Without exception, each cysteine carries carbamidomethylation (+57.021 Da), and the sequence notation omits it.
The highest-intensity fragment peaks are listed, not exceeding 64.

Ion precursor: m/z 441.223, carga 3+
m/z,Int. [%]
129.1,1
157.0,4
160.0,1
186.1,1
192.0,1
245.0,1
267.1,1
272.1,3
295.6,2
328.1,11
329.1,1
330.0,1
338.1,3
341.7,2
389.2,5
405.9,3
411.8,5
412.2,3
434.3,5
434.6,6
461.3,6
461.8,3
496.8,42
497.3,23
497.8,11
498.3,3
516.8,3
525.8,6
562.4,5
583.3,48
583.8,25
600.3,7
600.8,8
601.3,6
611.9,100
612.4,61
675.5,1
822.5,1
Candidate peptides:
* VGDEVFIYHSR (99%)
Matched intensity: 44%
Bond coverage: 7 of 10
From protein: EVE domain-containing protein (BAE27_03735, A0A1E7YPN3)
Location: 43-53
Species: Acidithiobacillus caldus
Order not shown by the fragments: Y8-R11
Peak labels:
- b3, 272.1
- y5^2, 338.1
- y9^3, 389.2
- y6^2, 411.8
- y7^2, 461.3
- y8-H2O^2, 516.8
- y8^2, 525.8
- y4, 562.4
- y9^2, 583.3
- y10^2, 611.9

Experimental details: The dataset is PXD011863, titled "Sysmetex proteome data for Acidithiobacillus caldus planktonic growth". Species: Acidithiobacillus caldus. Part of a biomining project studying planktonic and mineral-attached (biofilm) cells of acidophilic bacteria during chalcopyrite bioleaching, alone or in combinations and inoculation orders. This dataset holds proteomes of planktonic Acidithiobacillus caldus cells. The sample: material: planktonic cells. The peptides come from proteins digested with trypsin. Mass spectrometer: LTQ Orbitrap Elite. Expect fragment mass errors of up to 0.5 m/z.